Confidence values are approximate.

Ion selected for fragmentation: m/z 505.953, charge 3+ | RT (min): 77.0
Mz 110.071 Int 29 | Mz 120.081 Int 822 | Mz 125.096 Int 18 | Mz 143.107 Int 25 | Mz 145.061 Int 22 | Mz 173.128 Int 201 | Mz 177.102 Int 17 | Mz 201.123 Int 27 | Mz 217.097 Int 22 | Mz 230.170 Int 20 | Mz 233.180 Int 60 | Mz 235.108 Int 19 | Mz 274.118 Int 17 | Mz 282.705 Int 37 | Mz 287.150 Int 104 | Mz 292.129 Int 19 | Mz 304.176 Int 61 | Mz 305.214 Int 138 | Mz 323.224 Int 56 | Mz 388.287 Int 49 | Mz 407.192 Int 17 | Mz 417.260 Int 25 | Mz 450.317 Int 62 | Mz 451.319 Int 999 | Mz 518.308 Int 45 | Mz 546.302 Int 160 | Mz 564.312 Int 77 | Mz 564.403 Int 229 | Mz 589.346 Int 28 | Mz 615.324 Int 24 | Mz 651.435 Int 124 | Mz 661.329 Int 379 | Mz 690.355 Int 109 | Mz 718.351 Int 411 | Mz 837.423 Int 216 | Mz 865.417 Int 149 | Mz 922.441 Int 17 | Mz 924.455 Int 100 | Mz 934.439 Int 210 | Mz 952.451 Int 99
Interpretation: FRIEDGFSLK(+304.21)
Match confidence: 0.99
Mods: a TMTpro tag on K10
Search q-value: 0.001
Source protein: Antithrombin-III (SERPINC1, P01008)
Location: 355-364
Residues whose order the peaks leave open: F1-R2
Explained peaks:
Mz 110.071 Int 29 "?" | Mz 120.081 Int 822 "F immonium" | Mz 125.096 Int 18 "?" | Mz 143.107 Int 25 "?" | Mz 145.061 Int 22 "?" | Mz 173.128 Int 201 "internal SL-CO" | Mz 177.102 Int 17 "?" | Mz 201.123 Int 27 "internal SL" | Mz 217.097 Int 22 "internal FS-H2O" | Mz 230.170 Int 20 "?" | Mz 233.180 Int 60 "?" | Mz 235.108 Int 19 "internal FS" | Mz 274.118 Int 17 "internal GFS-H2O" | Mz 282.705 Int 37 "y2^2" | Mz 287.150 Int 104 "b2-NH3" | Mz 292.129 Int 19 "internal GFS" | Mz 304.176 Int 61 "b2" | Mz 305.214 Int 138 "cleaved tag" | Mz 323.224 Int 56 "?" | Mz 388.287 Int 49 "?" | Mz 407.192 Int 17 "?" | Mz 417.260 Int 25 "b3" | Mz 450.317 Int 62 "?" | Mz 451.319 Int 999 "y1" | Mz 518.308 Int 45 "a4" | Mz 546.302 Int 160 "b4" | Mz 564.312 Int 77 "?" | Mz 564.403 Int 229 "y2" | Mz 589.346 Int 28 "?" | Mz 615.324 Int 24 "?" | Mz 651.435 Int 124 "y3" | Mz 661.329 Int 379 "b5" | Mz 690.355 Int 109 "a6" | Mz 718.351 Int 411 "b6" | Mz 837.423 Int 216 "a7" | Mz 865.417 Int 149 "b7" | Mz 922.441 Int 17 "?" | Mz 924.455 Int 100 "a8" | Mz 934.439 Int 210 "b8-H2O" | Mz 952.451 Int 99 "b8"

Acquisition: Source species: Homo sapiens. Proteolysis: trypsin. Note that the data were acquired on Orbitrap Exploris 480 with HCD fragmentation.